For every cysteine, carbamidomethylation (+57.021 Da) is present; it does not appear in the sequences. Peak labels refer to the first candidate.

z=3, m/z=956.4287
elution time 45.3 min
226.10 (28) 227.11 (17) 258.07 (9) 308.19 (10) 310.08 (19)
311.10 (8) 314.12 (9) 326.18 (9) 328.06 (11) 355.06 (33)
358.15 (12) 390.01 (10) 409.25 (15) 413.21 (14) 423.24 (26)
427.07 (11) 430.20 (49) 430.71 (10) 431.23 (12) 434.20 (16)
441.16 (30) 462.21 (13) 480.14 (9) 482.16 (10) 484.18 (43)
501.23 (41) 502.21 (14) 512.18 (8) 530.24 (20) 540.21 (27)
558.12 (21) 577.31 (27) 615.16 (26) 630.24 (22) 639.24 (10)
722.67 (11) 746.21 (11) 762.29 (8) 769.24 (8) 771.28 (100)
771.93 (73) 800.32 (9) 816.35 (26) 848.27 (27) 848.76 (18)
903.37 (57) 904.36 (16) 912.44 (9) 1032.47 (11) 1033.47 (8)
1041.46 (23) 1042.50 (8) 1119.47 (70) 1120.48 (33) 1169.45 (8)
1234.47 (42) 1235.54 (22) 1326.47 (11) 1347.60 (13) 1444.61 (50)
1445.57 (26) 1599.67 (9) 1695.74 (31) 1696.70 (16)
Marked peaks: [(430.20, "y4"), (501.23, "y5"), (630.24, "y6"), (816.35, "y8"), (903.37, "y9"), (1032.47, "y10"), (1119.47, "y11"), (1234.47, "y12"), (1347.60, "y13"), (1444.61, "y14"), (722.67, "y14++"), (771.28, "y15++"), (800.32, "y16++"), (1695.74, "y17"), (848.27, "y17++"), (358.15, "b3"), (558.12, "b5"), (912.44, "b8"), (1041.46, "b9"), (1326.47, "b12"), (413.21, "y4-NH3"), (484.18, "y5-NH3"), (762.29, "y15-H2O++"), (441.16, "b4-H2O"), (540.21, "b5-H2O"), (530.24, "a5"), (502.21, "y5 isotope"), (904.36, "y9 isotope"), (1033.47, "y10 isotope"), (1042.50, "b9 isotope"), (1120.48, "y11 isotope"), (1235.54, "y12 isotope"), (1445.57, "y14 isotope"), (1696.70, "y17 isotope")]
ID: MPETVPQEEMPGPPLN[+0.9840]SESGEEAPTGR, 95%
Formula: C119H187N31O47S2
Precursor error: +0.2 ppm
Matched intensity: 66%
Bonds covered: 17 of 26
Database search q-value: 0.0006
Organism: Homo sapiens
Measured neutral mass: 2866.264 Da

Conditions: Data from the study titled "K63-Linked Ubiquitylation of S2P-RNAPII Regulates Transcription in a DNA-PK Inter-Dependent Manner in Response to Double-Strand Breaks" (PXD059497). The sample originates from Homo sapiens. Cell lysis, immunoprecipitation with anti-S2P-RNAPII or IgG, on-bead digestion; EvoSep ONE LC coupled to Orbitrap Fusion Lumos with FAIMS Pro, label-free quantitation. Digestion was done with trypsin. Instrument = Orbitrap Fusion Lumos; fragmentation = HCD. Expect fragment mass errors of up to 0.5 m/z.